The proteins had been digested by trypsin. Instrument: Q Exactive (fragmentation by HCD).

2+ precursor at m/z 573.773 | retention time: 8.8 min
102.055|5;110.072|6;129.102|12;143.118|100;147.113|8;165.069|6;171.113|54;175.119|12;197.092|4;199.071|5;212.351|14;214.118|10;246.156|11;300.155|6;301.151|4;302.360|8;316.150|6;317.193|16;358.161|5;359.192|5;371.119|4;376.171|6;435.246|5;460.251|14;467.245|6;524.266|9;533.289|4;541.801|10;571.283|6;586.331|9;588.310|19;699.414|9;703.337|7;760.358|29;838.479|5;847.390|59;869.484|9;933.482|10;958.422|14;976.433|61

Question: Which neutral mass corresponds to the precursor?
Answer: By the relation M = (m/z − 1.00728) × 2, M is 1145.531 Da.

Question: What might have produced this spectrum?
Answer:
* AVESGDQE[Methyl]AAR: fairly high

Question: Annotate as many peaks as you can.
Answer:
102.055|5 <Imm-E>;110.072|6 <unknown>;129.102|12 <unknown>;143.118|100 <a2>;147.113|8 <unknown>;165.069|6 <unknown>;171.113|54 <b2>;175.119|12 <y1>;197.092|4 <unknown>;199.071|5 <unknown>;212.351|14 <unknown>;214.118|10 <unknown>;246.156|11 <y2>;300.155|6 <b3>;301.151|4 <unknown>;302.360|8 <unknown>;316.150|6 <internal-VES>;317.193|16 <y3>;358.161|5 <unknown>;359.192|5 <unknown>;371.119|4 <unknown>;376.171|6 <unknown>;435.246|5 <unknown>;460.251|14 <y4>;467.245|6 <unknown>;524.266|9 <unknown>;533.289|4 <unknown>;541.801|10 <unknown>;571.283|6 <y5-NH3>;586.331|9 <unknown>;588.310|19 <y5>;699.414|9 <unknown>;703.337|7 <y6>;760.358|29 <y7>;838.479|5 <unknown>;847.390|59 <y8>;869.484|9 <unknown>;933.482|10 <unknown>;958.422|14 <y9-H2O>;976.433|61 <y9>

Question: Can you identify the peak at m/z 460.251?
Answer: The ion at m/z 460.251 is y4, corresponding to the last 4 residues (EAAR), charge 1+.

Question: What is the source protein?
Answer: Small ribosomal subunit protein bS20 (rpsT, Q5ZS83), residues 38 to 48.

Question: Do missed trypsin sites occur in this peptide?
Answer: It has none.

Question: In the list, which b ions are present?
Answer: b2 and b3.